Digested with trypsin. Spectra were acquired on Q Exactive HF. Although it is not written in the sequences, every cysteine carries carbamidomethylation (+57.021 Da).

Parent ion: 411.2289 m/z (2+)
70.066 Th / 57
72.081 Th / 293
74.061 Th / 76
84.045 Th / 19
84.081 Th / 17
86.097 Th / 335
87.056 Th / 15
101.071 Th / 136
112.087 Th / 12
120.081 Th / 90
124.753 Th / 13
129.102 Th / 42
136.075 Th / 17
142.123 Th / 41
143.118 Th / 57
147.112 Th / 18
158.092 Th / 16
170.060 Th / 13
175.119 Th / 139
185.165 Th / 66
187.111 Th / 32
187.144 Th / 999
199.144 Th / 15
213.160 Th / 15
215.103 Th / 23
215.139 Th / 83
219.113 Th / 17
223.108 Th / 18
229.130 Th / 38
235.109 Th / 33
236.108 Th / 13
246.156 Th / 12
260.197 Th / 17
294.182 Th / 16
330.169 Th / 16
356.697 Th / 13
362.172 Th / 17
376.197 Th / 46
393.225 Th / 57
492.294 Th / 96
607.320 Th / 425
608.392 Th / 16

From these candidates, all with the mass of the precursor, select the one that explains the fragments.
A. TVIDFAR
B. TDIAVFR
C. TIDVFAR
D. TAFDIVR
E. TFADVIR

Which one? C, TIDVFAR. For the b and y ions, the match counts are 3 for A, 3 for B, 7 for C, 1 for D and 1 for E.

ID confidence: very strong
Matched peaks:
- 72.081: imm V
- 74.061: a1
- 86.097: imm L/I
- 112.087: imm R-NH3
- 120.081: imm F
- 158.092: y1-NH3
- 175.119: y1
- 187.144: a2
- 215.103: internal DV
- 215.139: b2
- 219.113: internal FA
- 229.130: y2-NH3
- 246.156: y2
- 330.169: b3
- 362.172: internal DVF
- 376.197: y3-NH3
- 393.225: y3
- 492.294: y4
- 607.320: y5